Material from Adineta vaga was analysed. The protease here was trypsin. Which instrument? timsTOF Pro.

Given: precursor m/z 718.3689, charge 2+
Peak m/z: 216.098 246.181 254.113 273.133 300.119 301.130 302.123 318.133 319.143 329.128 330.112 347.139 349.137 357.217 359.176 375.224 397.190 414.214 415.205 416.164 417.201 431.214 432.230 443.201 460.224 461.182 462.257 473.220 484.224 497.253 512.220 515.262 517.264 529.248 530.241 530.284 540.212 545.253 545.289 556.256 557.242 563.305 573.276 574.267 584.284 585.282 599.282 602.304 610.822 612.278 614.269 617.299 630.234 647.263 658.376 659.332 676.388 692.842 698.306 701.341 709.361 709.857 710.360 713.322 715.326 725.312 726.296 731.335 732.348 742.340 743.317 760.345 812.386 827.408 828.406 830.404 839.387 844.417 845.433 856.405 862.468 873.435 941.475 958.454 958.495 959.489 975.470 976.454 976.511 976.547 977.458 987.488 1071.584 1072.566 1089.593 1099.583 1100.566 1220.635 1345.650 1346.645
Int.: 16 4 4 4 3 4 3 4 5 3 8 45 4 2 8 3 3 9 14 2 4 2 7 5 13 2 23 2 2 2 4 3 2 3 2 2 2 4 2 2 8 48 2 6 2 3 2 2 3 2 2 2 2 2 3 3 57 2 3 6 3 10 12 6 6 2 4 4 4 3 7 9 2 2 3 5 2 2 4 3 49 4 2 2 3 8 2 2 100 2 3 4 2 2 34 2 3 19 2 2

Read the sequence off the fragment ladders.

Taking the precursor at m/z 718.3689 with its charge of 2+, we get a neutral mass of 1434.723 Da.

Reading the y ions from the C-terminus, with water plus a proton (19.018) as the start:
y2 246.181: +227.163 = a gap that may be K + V (this step gives no order)
y3 375.224: +129.043 = E
y4 462.257: +87.033 = S
y5 563.305: +101.048 = T
y6 676.388: +113.083 = L/I
y7 862.468: +186.080 = W
y8 976.511: +114.043 = N
y9 1089.593: +113.082 = L/I
y10 1220.635: +131.042 = M
The last y ion falls 215.10 short of MH+, which corresponds to a gap that may be N + T, or Q + S (this step gives no order)

b series | from N-terminus | start H+ (1.007):
b2 216.098: +215.091 = a gap that may be N + T, or Q + S (this step gives no order)
b3 347.139: +131.041 = M
b4 460.224: +113.085 = L/I
b5 574.267: +114.043 = N
b6 760.345: +186.078 = W
b7 873.435: +113.090 = L/I

That gives [215.091]MLNWLTSE[227.163]; these steps do not settle the rest. Mass does not tell L from I, so L stands for either.

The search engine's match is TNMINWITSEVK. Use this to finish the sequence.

215.091 Da is TN, whose residues add up to 215.091.
227.163 Da is VK, whose residues add up to 227.163.
Total: 1434.718 Da calculated, 1434.723 Da from the precursor.

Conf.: almost certain
Labelled peaks: 216.10 b2, 246.18 y2, 273.13 NW-CO internal, 301.13 NW internal, 319.14 a3, 329.13 b3-H2O, 330.11 b3-NH3, 347.14 b3, 357.22 y3-H2O, 359.18 NMI internal, 375.22 y3, 414.21 INW internal, 417.20 TSEV internal, 431.21 ITSE internal, 432.23 a4, 443.20 b4-NH3, 460.22 b4, 462.26 y4, 473.22 NMIN internal, 515.26 NWIT internal, 545.25 MINW internal, 545.29 y5-H2O, 556.26 b5-H2O, 557.24 b5-NH3, 563.31 y5, 574.27 b5, 602.30 y10-NH3++, 610.82 y10++, 658.38 y6-H2O, 659.33 y11-NH3++, 676.39 y6, 709.36 p-H2O++, 709.86 p-NH3++, 710.36 p-NH3++ isotope, 732.35 a6, 742.34 b6-H2O, 743.32 b6-NH3, 760.35 b6, 845.43 a7, 856.41 b7-NH3, 862.47 y7, 873.44 b7, 958.50 y8-H2O, 959.49 y8-NH3, 976.51 y8, 1071.58 y9-H2O, 1072.57 y9-NH3, 1089.59 y9, 1220.64 y10